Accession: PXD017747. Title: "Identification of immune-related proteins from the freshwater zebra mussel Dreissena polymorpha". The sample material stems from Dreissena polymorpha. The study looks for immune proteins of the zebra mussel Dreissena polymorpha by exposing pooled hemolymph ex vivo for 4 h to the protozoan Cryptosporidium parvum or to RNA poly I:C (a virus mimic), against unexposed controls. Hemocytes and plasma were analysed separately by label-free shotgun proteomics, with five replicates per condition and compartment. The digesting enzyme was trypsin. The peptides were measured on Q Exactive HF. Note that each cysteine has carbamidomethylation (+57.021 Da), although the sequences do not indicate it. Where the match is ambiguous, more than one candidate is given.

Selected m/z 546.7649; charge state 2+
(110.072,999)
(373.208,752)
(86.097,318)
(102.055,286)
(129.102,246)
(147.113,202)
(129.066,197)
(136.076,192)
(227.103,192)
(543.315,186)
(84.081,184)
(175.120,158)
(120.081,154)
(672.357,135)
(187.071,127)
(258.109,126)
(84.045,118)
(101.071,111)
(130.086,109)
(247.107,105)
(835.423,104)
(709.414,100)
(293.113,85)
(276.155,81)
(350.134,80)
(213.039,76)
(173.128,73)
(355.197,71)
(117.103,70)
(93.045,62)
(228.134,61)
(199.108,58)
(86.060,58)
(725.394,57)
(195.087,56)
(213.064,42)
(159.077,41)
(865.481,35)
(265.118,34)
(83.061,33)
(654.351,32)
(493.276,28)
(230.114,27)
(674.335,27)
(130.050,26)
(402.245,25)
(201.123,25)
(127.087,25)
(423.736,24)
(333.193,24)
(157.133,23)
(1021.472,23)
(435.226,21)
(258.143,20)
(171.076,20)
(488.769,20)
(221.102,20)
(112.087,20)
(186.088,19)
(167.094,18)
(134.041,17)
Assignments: [(147.11, "y1 +K"), (276.16, "y2 +E"), (373.21, "y3 +P"), (543.32, "y5 +GL"), (672.36, "y6 +E"), (835.42, "y7 +Y"), (129.07, "b2 +AG"), (258.11, "b3 +E"), (129.10, "y1-H2O"), (130.09, "y1-NH3"), (258.14, "y2-H2O"), (355.20, "y3-H2O"), (654.35, "y6-H2O"), (101.07, "a2"), (230.11, "a3"), (159.08, "GE-CO internal"), (187.07, "GE internal"), (199.11, "PE-CO internal"), (227.10, "PE internal"), (265.12, "EY-CO internal"), (293.11, "EY internal"), (350.13, "GEY internal"), (84.05, "immonium E-H2O"), (84.08, "immonium K-NH3"), (86.10, "immonium L/I"), (102.06, "immonium E"), (136.08, "immonium Y")]
Best candidate: AGEYEGLPEK
Reliability: 99%
Formula: C48H73N11O18
Intensity explained: 62%
Bond coverage: 7 of 9
From protein: Formimidoyltransferase-cyclodeaminase (DPMN_065497, A0A9D3YTN5)
Organism: Dreissena polymorpha
Precursor neutral mass: 1091.515 Da
Order not shown by the fragments: A1-G2, G6-L7